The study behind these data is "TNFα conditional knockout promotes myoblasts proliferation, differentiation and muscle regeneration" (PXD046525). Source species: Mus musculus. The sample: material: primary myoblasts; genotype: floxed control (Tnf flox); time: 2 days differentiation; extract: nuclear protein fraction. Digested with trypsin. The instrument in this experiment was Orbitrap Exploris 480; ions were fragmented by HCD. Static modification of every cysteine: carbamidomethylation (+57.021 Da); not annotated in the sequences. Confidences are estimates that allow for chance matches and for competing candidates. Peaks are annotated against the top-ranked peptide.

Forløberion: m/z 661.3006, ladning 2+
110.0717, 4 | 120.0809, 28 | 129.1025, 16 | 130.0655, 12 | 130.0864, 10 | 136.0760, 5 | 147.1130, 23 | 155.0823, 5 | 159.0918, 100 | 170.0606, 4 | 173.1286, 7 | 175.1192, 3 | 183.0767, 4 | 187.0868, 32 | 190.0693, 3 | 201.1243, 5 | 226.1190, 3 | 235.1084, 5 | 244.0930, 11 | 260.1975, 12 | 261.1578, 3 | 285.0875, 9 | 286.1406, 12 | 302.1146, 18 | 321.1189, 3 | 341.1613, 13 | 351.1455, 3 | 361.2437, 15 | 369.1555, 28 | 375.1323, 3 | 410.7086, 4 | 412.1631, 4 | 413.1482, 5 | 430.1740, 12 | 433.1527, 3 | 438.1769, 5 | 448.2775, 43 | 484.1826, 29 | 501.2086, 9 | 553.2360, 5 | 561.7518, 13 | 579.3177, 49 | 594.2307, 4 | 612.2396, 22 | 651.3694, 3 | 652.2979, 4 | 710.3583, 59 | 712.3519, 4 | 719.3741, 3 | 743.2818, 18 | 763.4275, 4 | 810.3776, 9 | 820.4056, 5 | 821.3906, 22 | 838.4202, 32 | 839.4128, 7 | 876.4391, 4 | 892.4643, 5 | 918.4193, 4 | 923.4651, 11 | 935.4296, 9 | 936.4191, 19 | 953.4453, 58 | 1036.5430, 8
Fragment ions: [(129.1025, "y1-H2O"), (130.0864, "y1-NH3"), (147.1130, "y1"), (155.0823, "a2"), (159.0918, "imm. W"), (183.0767, "b2"), (244.0930, "int(DQ)"), (260.1975, "y2"), (302.1146, "int(WD)"), (341.1613, "a3"), (351.1455, "b3-H2O"), (361.2437, "y3"), (369.1555, "b3"), (375.1323, "int(DQM)"), (410.7086, "y7-H2O++"), (430.1740, "int(WDQ)"), (448.2775, "y4"), (484.1826, "b4"), (501.2086, "int(AWDQ)"), (561.7518, "y9-NH3++"), (579.3177, "y5"), (594.2307, "b5-H2O"), (612.2396, "b5"), (652.2979, "precursor-H2O++"), (710.3583, "y6"), (743.2818, "b6"), (820.4056, "y7-H2O"), (821.3906, "y7-NH3"), (838.4202, "y7"), (935.4296, "y8-H2O"), (936.4191, "y8-NH3"), (953.4453, "y8")]
Rank 1: (-17.03)-QAWDQMMSTLK (prob. 0.99)
Modified residues: cyclisation to pyroglutamate on the N-terminus
Monoisotopic mass: 1320.5842 Da
Mass error: +1.8 ppm
Explained intensity: 75%
Backbone bonds with an ion: 9 of 10
From protein: Myb-binding protein 1A (Mybbp1a, Q7TPV4)
Protein positions: 569-579
Protein's organism: Mus musculus
Order not fixed by the main ion series: Q1-A2